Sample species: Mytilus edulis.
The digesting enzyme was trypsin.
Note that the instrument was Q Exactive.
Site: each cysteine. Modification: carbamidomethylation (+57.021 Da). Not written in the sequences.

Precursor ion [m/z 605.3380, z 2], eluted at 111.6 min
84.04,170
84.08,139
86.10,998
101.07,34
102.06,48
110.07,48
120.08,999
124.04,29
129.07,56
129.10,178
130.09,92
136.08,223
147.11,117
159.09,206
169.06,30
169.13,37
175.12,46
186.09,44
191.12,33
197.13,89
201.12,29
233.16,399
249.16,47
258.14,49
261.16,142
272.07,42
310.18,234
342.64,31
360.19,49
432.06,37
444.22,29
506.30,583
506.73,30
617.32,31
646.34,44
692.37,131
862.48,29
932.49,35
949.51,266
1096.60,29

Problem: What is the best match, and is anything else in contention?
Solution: IFSGLWPVYK, secure, 99%

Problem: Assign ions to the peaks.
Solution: 147.11 y1 | 310.18 y2 | 506.30 y4 | 692.37 y5 | 862.48 y7 | 949.51 y8 | 261.16 b2 | 129.10 y1-H2O | 130.09 y1-NH3 | 932.49 y8-NH3 | 233.16 a2 | 169.13 internal PV-CO | 197.13 internal PV | 258.14 internal SGL | 360.19 internal PVY | 444.22 internal SGLW | 84.08 immonium K-NH3 | 86.10 immonium L/I | 120.08 immonium F | 136.08 immonium Y | 159.09 immonium W

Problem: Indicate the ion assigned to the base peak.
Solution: Identity of m/z 120.08: immonium F - the immonium ion of phenylalanine.

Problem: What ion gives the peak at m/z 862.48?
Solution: The m/z 862.48 peak is y7, meaning the last 7 residues (GLWPVYK), charge 1+.